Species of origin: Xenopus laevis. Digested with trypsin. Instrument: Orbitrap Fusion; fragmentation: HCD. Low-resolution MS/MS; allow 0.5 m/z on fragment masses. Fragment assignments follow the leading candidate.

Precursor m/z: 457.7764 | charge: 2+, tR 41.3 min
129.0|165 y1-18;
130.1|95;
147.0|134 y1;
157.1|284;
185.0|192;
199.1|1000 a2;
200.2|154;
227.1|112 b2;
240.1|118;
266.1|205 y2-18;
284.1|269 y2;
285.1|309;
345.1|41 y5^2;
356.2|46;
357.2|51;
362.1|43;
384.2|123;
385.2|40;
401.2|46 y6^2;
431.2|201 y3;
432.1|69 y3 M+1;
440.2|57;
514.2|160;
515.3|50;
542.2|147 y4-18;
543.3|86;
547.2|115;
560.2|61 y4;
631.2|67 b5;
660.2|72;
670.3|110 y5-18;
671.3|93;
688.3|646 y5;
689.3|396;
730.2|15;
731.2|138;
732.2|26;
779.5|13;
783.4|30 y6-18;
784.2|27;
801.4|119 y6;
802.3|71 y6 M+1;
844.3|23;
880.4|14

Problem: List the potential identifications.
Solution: ILKEFHK
Reliability: 0.99

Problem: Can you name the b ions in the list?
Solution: b2 and b5.

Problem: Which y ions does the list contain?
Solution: y1, y2, y3, y4, y5 and y6.